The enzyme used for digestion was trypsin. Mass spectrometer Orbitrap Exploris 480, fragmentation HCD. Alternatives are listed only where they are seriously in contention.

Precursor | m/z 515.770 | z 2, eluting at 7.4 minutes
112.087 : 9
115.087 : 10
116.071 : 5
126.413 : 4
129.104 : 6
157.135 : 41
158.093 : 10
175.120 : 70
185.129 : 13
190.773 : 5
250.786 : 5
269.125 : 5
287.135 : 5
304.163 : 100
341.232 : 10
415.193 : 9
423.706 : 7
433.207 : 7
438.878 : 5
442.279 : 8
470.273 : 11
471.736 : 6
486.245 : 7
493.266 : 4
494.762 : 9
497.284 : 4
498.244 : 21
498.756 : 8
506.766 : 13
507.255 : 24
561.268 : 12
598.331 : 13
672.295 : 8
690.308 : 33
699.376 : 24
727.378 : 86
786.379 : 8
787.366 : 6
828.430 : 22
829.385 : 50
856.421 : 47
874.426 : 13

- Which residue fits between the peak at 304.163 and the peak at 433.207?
  The gap comes to 129.044. The residue that fits is glutamate (E), residue mass 129.043.

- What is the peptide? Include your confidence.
  AIREQEER (99%)

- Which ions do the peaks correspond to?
  imm. R-NH3 = 112.087, a2 = 157.135, y1-NH3 = 158.093, y1 = 175.120, b2 = 185.129, y2-NH3 = 287.135, y2 = 304.163, b3 = 341.232, y3-H2O = 415.193, y6++ = 423.706, y3 = 433.207, a4 = 442.279, b4 = 470.273, y7-NH3++ = 471.736, prec-H2O++ = 506.766, prec-NH3++ = 507.255, y4 = 561.268, b5 = 598.331, y5-H2O = 672.295, y5 = 690.308, a6 = 699.376, b6 = 727.378, a7 = 828.430, y6-NH3 = 829.385, b7 = 856.421

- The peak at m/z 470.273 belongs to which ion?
  m/z 470.273 is labelled b4, which refers to the first 4 residues (AIRE), charge 1+.

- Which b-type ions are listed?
  b2, b3, b4, b5, b6 and b7.

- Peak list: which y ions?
  y1, y2, y3, y4, y5 and y6.